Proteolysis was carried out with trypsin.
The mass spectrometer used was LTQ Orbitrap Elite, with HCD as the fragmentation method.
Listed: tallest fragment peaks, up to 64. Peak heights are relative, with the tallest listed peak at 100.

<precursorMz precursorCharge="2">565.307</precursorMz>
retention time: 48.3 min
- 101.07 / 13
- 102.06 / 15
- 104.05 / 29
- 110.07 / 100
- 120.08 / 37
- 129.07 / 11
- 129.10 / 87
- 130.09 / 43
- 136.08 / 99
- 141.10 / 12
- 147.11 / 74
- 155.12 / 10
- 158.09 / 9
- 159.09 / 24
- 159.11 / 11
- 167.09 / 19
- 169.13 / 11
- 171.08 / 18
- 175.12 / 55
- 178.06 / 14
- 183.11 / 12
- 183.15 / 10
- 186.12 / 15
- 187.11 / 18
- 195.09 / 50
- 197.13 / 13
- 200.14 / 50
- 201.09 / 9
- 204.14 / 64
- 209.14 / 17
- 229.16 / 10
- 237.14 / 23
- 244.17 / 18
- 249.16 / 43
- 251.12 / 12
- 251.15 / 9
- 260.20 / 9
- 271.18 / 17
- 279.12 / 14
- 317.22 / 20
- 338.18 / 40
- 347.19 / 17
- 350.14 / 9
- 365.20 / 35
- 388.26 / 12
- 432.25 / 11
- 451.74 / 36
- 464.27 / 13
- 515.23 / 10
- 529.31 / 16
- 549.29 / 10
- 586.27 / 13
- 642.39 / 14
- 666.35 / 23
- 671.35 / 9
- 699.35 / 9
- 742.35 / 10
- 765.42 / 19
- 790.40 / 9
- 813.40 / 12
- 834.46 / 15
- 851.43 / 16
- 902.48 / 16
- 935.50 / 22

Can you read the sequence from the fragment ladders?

The neutral mass of the precursor (m/z 565.307, 2+) is 1128.599 Da.

Here is the y series, read from the C-terminus and starting from water plus a proton (19.018):
y1 147.11: +128.09 = K
y2 204.14: +57.03 = G
y3 317.22: +113.08 = L/I
y4 388.26: +71.04 = A
y6 666.35: +278.09 = a mass that would fit D + Y, or F + M, or M + M(+15.99)
y7 765.42: +99.07 = V
y8 902.48: +137.06 = H
MH+ minus the last y ion: 227.13 = a mass that would fit A + R, or L/I + N, or Q + V

b fragments, read from the N-terminus, starting with one proton (1.007):
b(n) 365.20: +364.19 = an unassigned stretch
b(n) 464.27: +99.07 = V
b(n) 742.35: +278.08 = a mass that would fit D + Y, or M + M(+15.99)
b(n) 813.40: +71.05 = A
Interval from the last b ion to the full peptide (MH+ less H2O): 298.20 = an unassigned stretch

What the steps support is (227.13 Da)HV(278.08 Da)ALGK; they leave the rest open. I and L are not distinguished.

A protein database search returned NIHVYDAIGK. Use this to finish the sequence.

NI weighs 227.127, for the gap of 227.13.
YD weighs 278.090, for the gap of 278.08.
Total: 1128.593 Da calculated, 1128.599 Da from the precursor.

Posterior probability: 0.99
Fragment assignments:
- 110.07: immonium H
- 129.10: y1-H2O
- 130.09: y1-NH3
- 136.08: immonium Y
- 147.11: y1
- 186.12: y2-H2O
- 187.11: y2-NH3
- 200.14: a2
- 204.14: y2
- 209.14: int HV-CO
- 237.14: int HV
- 251.15: int IH
- 317.22: y3
- 347.19: b3-H2O
- 350.14: int YDA
- 365.20: b3
- 388.26: y4
- 451.74: y8²⁺
- 464.27: b4
- 515.23: int HVYD
- 666.35: y6
- 742.35: b6
- 765.42: y7
- 813.40: b7
- 902.48: y8